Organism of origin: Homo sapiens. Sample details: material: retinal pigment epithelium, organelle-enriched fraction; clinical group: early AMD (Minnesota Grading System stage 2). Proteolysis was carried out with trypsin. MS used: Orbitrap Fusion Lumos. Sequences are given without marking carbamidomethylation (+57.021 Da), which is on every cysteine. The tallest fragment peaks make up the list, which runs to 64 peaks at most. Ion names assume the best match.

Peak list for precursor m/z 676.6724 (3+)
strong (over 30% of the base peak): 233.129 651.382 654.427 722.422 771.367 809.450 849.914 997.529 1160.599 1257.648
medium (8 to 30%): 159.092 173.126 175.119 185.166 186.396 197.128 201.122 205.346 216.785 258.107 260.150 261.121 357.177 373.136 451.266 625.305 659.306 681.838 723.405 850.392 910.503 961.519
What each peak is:
- 175.119: y1 +R
- 451.266: y3 +YI
- 651.382: y5 +SL
- 722.422: y6 +A
- 809.450: y7 +S
- 910.503: y8 +T
- 997.529: y9 +S
- 1160.599: y10 +Y
- 1257.648: y11 +P
- 357.177: b3 +LDQ
- 771.367: b6 +EWV
- 201.122: a2
- 197.128: int. VP
- 233.129: int. PY-CO
- 258.107: int. QE
- 261.121: int. PY
- 373.136: int. DQE
- 159.092: Imm-W
Sequence: LDQEWVPYSTSASLYIR
Est. probability: 0.99
Formula: C93H138N22O29; Mass error: -2.3 ppm; Intensity explained: 62%; Bond coverage: 10 of 16; Source protein: Branched-chain-amino-acid aminotransferase, cytosolic (BCAT1, P54687); Protein positions: 147-163; Protein's organism: Homo sapiens; Observed mass: 2026.995 Da; Order not fixed by the main ion series: L1-Q3, E4-V6, S13-L14, Y15-I16